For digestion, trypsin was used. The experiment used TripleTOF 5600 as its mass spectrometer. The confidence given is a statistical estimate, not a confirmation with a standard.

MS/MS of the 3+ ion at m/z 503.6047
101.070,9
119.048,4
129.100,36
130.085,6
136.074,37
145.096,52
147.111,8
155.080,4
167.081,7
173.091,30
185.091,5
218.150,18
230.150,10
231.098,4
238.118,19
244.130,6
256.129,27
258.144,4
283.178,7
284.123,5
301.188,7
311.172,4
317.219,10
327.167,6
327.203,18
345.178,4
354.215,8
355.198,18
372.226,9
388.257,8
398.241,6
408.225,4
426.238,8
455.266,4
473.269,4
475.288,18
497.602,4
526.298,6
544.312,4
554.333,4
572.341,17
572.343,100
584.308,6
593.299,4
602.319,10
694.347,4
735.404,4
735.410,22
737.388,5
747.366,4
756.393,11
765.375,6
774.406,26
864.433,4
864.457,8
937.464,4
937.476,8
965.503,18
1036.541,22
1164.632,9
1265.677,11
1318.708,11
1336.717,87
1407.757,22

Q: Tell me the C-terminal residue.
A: K = lysine.

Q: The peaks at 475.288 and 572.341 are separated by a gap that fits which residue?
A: With a residue mass of 97.053, proline (P) matches the gap of 97.053.

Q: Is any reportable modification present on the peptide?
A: The answer is no.

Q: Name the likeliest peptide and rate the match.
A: TAATKATEYPSAVAK, 0.99

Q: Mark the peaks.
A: {"130.085": "y1-NH3", "136.074": "Y immonium", "145.096": "a2", "147.111": "y1", "155.080": "b2-H2O", "167.081": "internal PS-H2O", "173.091": "b2", "185.091": "internal PS", "218.150": "y2", "230.150": "internal TK", "231.098": "internal TE", "238.118": "internal PSA-H2O", "244.130": "b3", "256.129": "internal PSA", "258.144": "internal SAV", "283.178": "internal ATK-H2O", "301.188": "internal ATK", "317.219": "y3", "327.167": "b4-H2O", "345.178": "b4", "355.198": "internal PSAV", "372.226": "internal AATK", "388.257": "y4", "426.238": "internal PSAVA", "455.266": "b5-H2O", "473.269": "b5", "475.288": "y5", "497.602": "parent-H2O^3", "526.298": "b6-H2O", "544.312": "b6", "554.333": "y6-H2O", "572.341": "y6", "735.404": "y7", "756.393": "b8-H2O", "774.406": "b8", "864.457": "y8", "937.464": "b9", "965.503": "y9", "1036.541": "y10", "1164.632": "y11", "1265.677": "y12", "1318.708": "y13-H2O", "1336.717": "y13", "1407.757": "y14"}

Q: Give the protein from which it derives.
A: Large ribosomal subunit protein uL22 (rplV, P9WHC1, Mycobacterium tuberculosis), residues 2 to 16.

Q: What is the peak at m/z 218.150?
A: The peak at m/z 218.150 is y2: the last 2 residues (AK), charge 1+.